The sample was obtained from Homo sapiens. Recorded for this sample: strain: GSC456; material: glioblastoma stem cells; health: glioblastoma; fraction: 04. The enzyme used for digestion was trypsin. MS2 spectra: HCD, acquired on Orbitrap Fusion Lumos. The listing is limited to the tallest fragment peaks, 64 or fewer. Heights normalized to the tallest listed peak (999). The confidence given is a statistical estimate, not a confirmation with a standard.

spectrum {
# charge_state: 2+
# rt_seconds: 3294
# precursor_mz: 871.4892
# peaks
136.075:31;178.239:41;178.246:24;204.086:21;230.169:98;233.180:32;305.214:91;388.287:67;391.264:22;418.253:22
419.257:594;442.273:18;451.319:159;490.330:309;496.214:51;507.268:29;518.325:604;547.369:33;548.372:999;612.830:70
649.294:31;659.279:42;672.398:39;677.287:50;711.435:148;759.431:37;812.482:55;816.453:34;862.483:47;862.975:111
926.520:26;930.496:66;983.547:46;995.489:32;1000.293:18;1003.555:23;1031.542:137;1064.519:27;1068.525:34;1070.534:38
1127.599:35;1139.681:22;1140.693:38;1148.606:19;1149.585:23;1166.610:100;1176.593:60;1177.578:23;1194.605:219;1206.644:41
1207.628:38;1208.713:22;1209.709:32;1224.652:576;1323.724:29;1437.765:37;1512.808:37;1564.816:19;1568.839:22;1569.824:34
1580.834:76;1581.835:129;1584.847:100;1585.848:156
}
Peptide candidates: {"[TMTpro]-NVPGSGNTYPK[TMTpro]": 0.99}
Modifications: a TMTpro tag on the N-terminus and a TMTpro tag on K11 | Chemical formula: C65[13C]14H126N16[15N]4O23 | Precursor mass error: -1.0 ppm | Matched intensity: 76% | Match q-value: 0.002 | Protein's organism: Homo sapiens | Precursor neutral mass: 1740.964 Da | Peptide ends: one end was not made by the enzyme | Residues the ladder does not order: none
Peak annotations: y2 = 548.372, b2 = 518.325, b1 = 419.257, y9 = 1224.652, a2 = 490.330, b9 = 1194.605, y1 = 451.319, y3 = 711.435, b8 = 1031.542, precursor-NH3++ = 862.975, a9 = 1166.610, tag ion = 305.214, y9++ = 612.830, b7 = 930.496, b9-H2O = 1176.593, y4 = 812.482, precursor-H2O++ = 862.483, y6 = 983.547, y9-H2O = 1206.644, b4 = 672.398, y9-NH3 = 1207.628, b5 = 759.431, y8 = 1127.599, b6 = 816.453, Imm-Y = 136.075, y10 = 1323.724, y5 = 926.520, b9-NH3 = 1177.578, a1 = 391.264